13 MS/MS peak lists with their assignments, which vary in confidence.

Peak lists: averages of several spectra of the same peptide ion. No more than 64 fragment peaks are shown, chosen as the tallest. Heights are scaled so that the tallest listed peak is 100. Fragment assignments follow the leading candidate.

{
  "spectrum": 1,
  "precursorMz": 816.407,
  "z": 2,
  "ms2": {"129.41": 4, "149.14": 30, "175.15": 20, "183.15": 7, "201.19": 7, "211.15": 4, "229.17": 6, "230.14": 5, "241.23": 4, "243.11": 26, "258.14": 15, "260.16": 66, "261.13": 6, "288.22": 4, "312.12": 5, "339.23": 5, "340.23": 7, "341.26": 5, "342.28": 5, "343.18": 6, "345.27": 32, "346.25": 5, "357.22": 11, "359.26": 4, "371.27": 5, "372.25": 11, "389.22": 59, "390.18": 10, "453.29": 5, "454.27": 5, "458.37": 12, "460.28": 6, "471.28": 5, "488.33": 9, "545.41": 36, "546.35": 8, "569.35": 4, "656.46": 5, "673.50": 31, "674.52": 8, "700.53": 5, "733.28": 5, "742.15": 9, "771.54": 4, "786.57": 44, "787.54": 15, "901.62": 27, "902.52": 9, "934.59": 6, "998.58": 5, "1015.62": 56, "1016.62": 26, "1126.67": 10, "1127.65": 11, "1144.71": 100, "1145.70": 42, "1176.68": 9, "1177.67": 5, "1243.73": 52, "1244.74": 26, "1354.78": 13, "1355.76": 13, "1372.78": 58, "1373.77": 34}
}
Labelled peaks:
175.15,y(1)
243.11,b(2)-NH3
260.16,b(2)
288.22,y(2)
345.27,y(3)
371.27,b(3)-H2O
372.25,b(3)-NH3
389.22,b(3)
390.18,b(3) 13C
458.37,y(4)
460.28,a(4)
471.28,b(4)-NH3
488.33,b(4)
545.41,y(5)
546.35,y(5) 13C
656.46,y(6)-NH3
673.50,y(6)
674.52,y(6) 13C
742.15,y(13)-H2O^2+
786.57,y(7)
787.54,y(7) 13C
901.62,y(8)
902.52,y(8) 13C
998.58,y(9)-NH3
1015.62,y(9)
1016.62,y(9) 13C
1126.67,y(10)-H2O
1127.65,y(10)-NH3
1144.71,y(10)
1145.70,y(10) 13C
1243.73,y(11)
1244.74,y(11) 13C
1354.78,y(12)-H2O
1372.78,y(12)
1373.77,y(12) 13C
Interpretation: MQEVENDLQSLGIR
Certainty: 99%
Other possibilities: none
Modifications: none; Theoretical neutral mass: 1630.7985 Da; Bonds covered: 12 of 13; Residues the ladder does not order: M1-Q2

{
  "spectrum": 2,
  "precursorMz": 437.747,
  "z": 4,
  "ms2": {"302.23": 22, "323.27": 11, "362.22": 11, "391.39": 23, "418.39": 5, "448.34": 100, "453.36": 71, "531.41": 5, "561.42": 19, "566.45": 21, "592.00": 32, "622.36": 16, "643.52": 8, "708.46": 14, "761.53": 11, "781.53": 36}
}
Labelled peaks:
302.23,b(8)^3+
323.27,b(3)-NH3
448.34,y(4)
453.36,b(4)
561.42,y(5)
566.45,b(5)
592.00,y(10)^2+
708.46,y(6)
Interpretation: NKPIILSHHM[+15.9949]LPGFK
Certainty: 90%
Other possibilities: none
Modifications: oxidation on M10; Theoretical neutral mass: 1746.9603 Da; Bonds covered: 6 of 14; Residues the ladder does not order: N1-I4, L6-H8, P12-K15

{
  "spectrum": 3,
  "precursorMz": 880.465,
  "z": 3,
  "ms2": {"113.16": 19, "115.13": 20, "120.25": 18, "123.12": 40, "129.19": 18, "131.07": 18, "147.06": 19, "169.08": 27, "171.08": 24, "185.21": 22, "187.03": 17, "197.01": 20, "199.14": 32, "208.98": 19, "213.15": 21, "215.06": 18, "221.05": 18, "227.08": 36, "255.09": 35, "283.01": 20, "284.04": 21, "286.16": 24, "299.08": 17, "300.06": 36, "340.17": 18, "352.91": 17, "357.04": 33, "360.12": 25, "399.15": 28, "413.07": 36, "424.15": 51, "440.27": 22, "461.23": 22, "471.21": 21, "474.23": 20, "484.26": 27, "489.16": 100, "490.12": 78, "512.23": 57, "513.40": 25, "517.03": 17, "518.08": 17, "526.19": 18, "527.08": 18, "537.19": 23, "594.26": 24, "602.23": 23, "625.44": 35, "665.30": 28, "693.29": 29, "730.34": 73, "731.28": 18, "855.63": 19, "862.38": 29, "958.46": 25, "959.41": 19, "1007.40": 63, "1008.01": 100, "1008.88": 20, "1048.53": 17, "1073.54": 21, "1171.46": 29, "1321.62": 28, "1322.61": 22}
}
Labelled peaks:
147.06,y(1)
199.14,a(2)
227.08,b(2)
360.12,y(3)
413.07,b(4)
471.21,y(4)-H2O
484.26,a(5)
489.16,y(4)
512.23,b(5)
513.40,b(5) 13C
537.19,y(10)^2+
602.23,y(5)
625.44,b(6)
730.34,y(7)
731.28,y(7) 13C
958.46,y(9)
1008.01,y(19)^2+
1073.54,y(10)
1171.46,y(22)^2+
1321.62,y(12)
1322.61,y(12) 13C
Interpretation: LLADVIPPN[+0.9840]DIGVTFDDIGALENVK
Certainty: 99%
Other possibilities: none
Modifications: deamidation on N9; Theoretical neutral mass: 2638.3742 Da; Bonds covered: 13 of 24; Residues the ladder does not order: P7-V13, T14-F15, D17-I18, G19-A20, N23-V24

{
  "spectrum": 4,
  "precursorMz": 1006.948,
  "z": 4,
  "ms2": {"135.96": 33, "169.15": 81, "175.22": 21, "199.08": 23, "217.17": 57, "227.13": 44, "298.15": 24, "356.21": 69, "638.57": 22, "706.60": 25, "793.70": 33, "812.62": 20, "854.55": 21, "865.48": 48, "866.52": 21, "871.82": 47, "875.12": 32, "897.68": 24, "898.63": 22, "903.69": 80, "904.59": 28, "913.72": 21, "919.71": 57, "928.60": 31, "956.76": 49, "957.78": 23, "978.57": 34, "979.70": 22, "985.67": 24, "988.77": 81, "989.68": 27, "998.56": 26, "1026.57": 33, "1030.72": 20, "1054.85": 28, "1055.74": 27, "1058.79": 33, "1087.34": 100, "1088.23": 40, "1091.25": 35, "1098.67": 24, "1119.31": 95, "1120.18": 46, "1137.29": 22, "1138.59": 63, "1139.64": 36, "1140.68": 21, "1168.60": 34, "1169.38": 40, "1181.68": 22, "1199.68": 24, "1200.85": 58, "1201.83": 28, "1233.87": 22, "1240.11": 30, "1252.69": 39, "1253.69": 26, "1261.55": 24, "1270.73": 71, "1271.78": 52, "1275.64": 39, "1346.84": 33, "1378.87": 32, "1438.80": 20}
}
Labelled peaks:
135.96,imm Y
175.22,y(1)
217.17,a(2)
638.57,y(10)^2+
865.48,y(7)
866.52,y(7) 13C
875.12,y(13)^2+
903.69,y(14)^2+
928.60,b(8)
978.57,y(8)
979.70,y(8) 13C
1098.67,b(10)
1119.31,y(19)^2+
1138.59,y(9)
1139.64,y(9) 13C
1181.68,b(11)-H2O
1199.68,b(11)
1200.85,y(20)^2+
1252.69,b(12)-H2O
1270.73,b(12)
1271.78,b(12) 13C
1275.64,y(10)
1438.80,y(11)
Interpretation: LMGDFNLHGLTAPEEYGGM[+15.9949]GLGYM[+15.9949]YHC[+57.0215]IAM[+15.9949]EEITR
Certainty: 99%
Other possibilities: none
Modifications: oxidation on M19, oxidation on M24, carbamidomethylation on C27 and oxidation on M30; Theoretical neutral mass: 4023.7610 Da; Bonds covered: 14 of 34; Residues the ladder does not order: L1-H8, G9-L10, P13-E15, G17-L21, Y23-M24, A29-T34

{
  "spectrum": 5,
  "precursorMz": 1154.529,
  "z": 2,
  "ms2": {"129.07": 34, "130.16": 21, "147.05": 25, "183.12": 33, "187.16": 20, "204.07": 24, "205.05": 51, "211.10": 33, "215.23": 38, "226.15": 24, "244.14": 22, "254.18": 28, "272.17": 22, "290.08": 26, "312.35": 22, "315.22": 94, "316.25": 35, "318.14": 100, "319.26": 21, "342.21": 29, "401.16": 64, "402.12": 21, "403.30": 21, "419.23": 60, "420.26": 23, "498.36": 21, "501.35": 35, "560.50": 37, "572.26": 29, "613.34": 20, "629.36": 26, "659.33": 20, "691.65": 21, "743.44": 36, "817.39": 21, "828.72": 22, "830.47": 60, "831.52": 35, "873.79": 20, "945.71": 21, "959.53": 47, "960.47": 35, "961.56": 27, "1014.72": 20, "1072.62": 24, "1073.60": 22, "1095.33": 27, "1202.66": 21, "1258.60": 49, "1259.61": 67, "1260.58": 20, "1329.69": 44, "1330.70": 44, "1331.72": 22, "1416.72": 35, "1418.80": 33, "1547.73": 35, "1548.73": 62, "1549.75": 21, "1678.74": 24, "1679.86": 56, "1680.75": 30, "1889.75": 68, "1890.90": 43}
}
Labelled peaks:
129.07,y(1)-H2O
147.05,y(1)
187.16,b(2)-H2O
205.05,b(2)
290.08,a(3)
315.22,y(3)
318.14,b(3)
401.16,b(4)-H2O
402.12,b(4)-H2O 13C
419.23,b(4)
420.26,b(4) 13C
498.36,b(5)-H2O
501.35,y(5)
572.26,y(6)
629.36,b(6)
945.71,y(19)^2+
1073.60,y(11)
1202.66,y(12)
1259.61,y(13)
1260.58,y(13) 13C
1330.70,y(14)
1331.72,y(14) 13C
1548.73,y(16)
1549.75,y(16) 13C
1679.86,y(17)
1680.75,y(17) 13C
1889.75,y(19)
1890.90,y(19) 13C
Interpretation: M[+15.9949]GITPIMMSAGELESGN[+0.9840]AGEPAK
Certainty: 98%
Other possibilities: none
Modifications: oxidation on M1 and deamidation on N17; Theoretical neutral mass: 2307.0433 Da; Bonds covered: 13 of 22; Species: Zea mays; Residues the ladder does not order: M1-G2, P5-I6, M8-S9, L13-N17, G19-E20, P21-A22

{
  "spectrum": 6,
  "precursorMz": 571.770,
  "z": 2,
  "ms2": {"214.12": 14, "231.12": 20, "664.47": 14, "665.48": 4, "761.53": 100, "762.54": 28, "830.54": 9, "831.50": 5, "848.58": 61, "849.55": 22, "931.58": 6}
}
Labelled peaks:
664.47,y(5)
665.48,y(5) 13C
761.53,y(6)
762.54,y(6) 13C
830.54,y(7)-H2O
848.58,y(7)
849.55,y(7) 13C
Interpretation: M[+15.9949]M[+15.9949]SPFLTQR
Certainty: 90%
Other possibilities: none
Modifications: oxidation on M1 and oxidation on M2; Theoretical neutral mass: 1141.5260 Da; Bonds covered: 3 of 8; Residues the ladder does not order: F5-R9

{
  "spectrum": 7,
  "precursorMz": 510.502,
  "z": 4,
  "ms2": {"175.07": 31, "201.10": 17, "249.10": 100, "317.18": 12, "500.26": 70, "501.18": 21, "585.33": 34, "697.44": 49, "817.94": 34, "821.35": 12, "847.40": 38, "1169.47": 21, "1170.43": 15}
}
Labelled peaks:
175.07,y(1)
249.10,a(2)
500.26,b(4)-H2O
501.18,b(4)-H2O 13C
585.33,y(10)^2+
697.44,y(12)^2+
817.94,y(14)^2+
821.35,y(7)
1169.47,y(10)
1170.43,y(10) 13C
Interpretation: LYQLQSHTC[+57.0215]SQGHPLNR
Certainty: 90%
Other possibilities: none
Modifications: carbamidomethylation on C9; Theoretical neutral mass: 2037.9803 Da; Bonds covered: 5 of 16; Residues the ladder does not order: L1-Q3, L4-Q5, S6-H7, T8-S10, Q11-N16

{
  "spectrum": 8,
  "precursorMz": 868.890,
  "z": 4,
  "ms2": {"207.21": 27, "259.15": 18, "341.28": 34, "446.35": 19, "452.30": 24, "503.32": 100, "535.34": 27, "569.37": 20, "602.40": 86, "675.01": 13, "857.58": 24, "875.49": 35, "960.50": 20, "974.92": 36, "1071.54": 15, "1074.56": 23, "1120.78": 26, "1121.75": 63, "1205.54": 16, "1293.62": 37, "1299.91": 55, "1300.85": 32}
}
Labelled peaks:
259.15,b(2)-H2O
446.35,y(4)
503.32,y(5)
535.34,b(4)
602.40,y(6)
857.58,y(16)^2+
875.49,b(7)
960.50,y(9)
1071.54,b(29)^3+
1074.56,y(10)
1120.78,y(30)^3+
1121.75,y(21)^2+
1205.54,y(11)
1299.91,y(24)^2+
Interpretation: LYEEPKDPMQDELGNQGHVSMNNEDVGGQNK
Certainty: 90%
Other possibilities: none
Modifications: none; Theoretical neutral mass: 3471.5307 Da; Bonds covered: 12 of 30; Residues the ladder does not order: Y2-E4, P5-D7, P8-Q10, D11-N15, Q16-S20, N23-D25, G28-Q29, N30-K31

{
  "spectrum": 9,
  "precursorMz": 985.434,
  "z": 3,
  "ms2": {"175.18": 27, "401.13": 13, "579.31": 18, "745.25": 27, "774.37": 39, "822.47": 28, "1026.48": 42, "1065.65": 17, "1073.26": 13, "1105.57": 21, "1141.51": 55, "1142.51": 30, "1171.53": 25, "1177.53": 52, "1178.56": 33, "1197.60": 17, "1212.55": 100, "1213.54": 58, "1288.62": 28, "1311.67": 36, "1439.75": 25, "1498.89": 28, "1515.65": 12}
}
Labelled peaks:
745.25,a(6)
822.47,b(14)^2+
1026.48,y(9)
1141.51,y(10)
1142.51,y(10) 13C
1171.53,y(21)^2+
1212.55,y(11)
1213.54,y(11) 13C
1288.62,b(11) or b(23)-H2O^2+
1311.67,y(12)
1439.75,y(13)
1515.65,b(13)
Interpretation: MHWTGC[+57.0215]PNSC[+57.0215]GQVQVADIGFMGC[+57.0215]LTK
Certainty: 90%
Other possibilities: none
Modifications: carbamidomethylation on C6, carbamidomethylation on C10 and carbamidomethylation on C23; Theoretical neutral mass: 2953.2802 Da; Bonds covered: 6 of 25; Species: Zea mays; Residues the ladder does not order: M1-G5, C6-V13, I18-K26

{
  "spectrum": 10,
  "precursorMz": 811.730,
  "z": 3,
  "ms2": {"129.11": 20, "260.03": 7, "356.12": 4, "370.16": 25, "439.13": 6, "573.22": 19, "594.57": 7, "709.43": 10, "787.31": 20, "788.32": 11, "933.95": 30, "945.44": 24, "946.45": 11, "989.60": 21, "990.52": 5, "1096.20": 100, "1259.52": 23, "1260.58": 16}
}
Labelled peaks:
129.11,y(1)-H2O
370.16,a(4)
439.13,y(14)-NH3^3+
573.22,y(5)
989.60,y(21)^2+
1096.20,y(24)^2+
Interpretation: LQGVGISDGSTSAAGDASASKPQ[+0.9840]EAK
Certainty: 60%
Other possibilities: LQ[+0.9840]GVGISDGSTSAAGDASASKPQEAK, probability 25%

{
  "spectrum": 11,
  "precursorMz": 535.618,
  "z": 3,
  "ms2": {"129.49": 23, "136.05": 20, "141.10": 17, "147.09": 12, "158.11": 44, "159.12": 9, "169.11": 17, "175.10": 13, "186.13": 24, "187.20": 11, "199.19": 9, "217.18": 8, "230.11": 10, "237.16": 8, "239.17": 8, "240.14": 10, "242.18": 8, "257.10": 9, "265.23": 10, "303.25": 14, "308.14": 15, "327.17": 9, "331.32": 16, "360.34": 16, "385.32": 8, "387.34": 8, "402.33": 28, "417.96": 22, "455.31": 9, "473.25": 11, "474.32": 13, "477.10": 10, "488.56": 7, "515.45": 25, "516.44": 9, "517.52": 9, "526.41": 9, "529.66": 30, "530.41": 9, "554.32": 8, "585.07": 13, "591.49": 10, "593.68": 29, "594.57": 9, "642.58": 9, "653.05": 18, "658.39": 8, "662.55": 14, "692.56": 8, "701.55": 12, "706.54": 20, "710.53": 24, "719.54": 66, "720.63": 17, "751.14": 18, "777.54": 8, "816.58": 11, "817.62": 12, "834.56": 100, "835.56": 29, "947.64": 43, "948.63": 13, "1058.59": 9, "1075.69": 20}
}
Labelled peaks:
147.09,y(1)
158.11,a(2)
169.11,b(2)-NH3
186.13,b(2)
303.25,y(2)
360.34,y(6)^2+
385.32,y(3)-NH3
402.33,y(3)
417.96,y(7)^2+
474.32,y(8)^2+ or y(12)^3+
515.45,y(4)
516.44,y(4) 13C
653.05,y(11)^2+
658.39,b(6)
662.55,y(5)
701.55,y(6)-H2O or y(12)-H2O^2+
710.53,y(12)^2+
719.54,y(6)
720.63,y(6) 13C
834.56,y(7)
835.56,y(7) 13C
947.64,y(8)
948.63,y(8) 13C
1075.69,y(9)
Interpretation: NADTQQLN[+0.9840]GFIVRK
Certainty: 99%
Other possibilities: none
Modifications: deamidation on N8; Theoretical neutral mass: 1603.8318 Da; Bonds covered: 11 of 13; Residues the ladder does not order: N1-A2, T4-Q5

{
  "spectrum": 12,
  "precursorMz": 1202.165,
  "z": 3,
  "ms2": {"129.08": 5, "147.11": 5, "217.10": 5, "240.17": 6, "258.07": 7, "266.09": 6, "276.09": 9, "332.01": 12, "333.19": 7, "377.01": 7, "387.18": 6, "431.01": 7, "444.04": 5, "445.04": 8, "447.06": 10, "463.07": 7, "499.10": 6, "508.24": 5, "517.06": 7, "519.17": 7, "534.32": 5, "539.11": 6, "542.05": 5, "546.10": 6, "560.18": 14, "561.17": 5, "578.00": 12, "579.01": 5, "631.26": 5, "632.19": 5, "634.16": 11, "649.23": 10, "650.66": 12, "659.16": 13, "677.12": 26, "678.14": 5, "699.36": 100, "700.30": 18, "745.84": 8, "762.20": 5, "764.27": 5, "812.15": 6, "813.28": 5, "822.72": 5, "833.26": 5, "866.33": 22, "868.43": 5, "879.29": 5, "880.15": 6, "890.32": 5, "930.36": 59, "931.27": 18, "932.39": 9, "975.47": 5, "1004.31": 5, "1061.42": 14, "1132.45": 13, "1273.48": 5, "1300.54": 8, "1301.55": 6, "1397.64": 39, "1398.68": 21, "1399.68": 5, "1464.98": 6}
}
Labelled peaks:
129.08,y(1)-H2O
147.11,y(1)
258.07,y(2)-H2O
276.09,y(2)
387.18,y(3)-H2O
445.04,b(4)-H2O
463.07,b(4)
519.17,y(4)
560.18,b(5)-H2O
561.17,b(5)-H2O 13C
578.00,b(5)
579.01,b(5) 13C
634.16,y(5)
649.23,a(6)
650.66,y(13)^2+
659.16,b(6)-H2O
677.12,b(6)
678.14,b(6) 13C
699.36,y(14)^2+
762.20,y(6)
833.26,y(7)
890.32,y(8)
975.47,b(19)^2+
1004.31,y(9)
1061.42,y(10)
1132.45,y(11)
1300.54,y(13)
1301.55,y(13) 13C
1397.64,y(14)
1398.68,y(14) 13C
Interpretation: MDTDDVPSDPAAGSDVTM[+15.9949]QEQ[+0.9840]PPAAGNGAQDNEEK
Certainty: 55%
Other possibilities: MDTDDVPSDPAAGSDVTM[+15.9949]Q[+0.9840]EQPPAAGNGAQDNEEK, probability 35%

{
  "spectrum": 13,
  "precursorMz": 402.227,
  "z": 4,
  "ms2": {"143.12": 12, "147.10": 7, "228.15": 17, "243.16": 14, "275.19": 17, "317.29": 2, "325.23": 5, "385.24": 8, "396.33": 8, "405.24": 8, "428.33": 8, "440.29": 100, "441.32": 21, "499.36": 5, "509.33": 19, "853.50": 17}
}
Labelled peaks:
228.15,b(2)
440.29,y(3)
441.32,y(3) 13C
499.36,a(5)
509.33,b(5)-H2O
853.50,y(6)
Interpretation: QVLEGLLYLHHQR
Certainty: 90%
Other possibilities: none
Modifications: none; Theoretical neutral mass: 1604.8787 Da; Bonds covered: 3 of 12; Residues the ladder does not order: Q1-V2, L3-L7, Y8-H10, H11-R13

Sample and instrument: Sample organism: Zea mays. The fragments were produced by HCD. Fragment masses are of low resolution, good to about 0.5 m/z.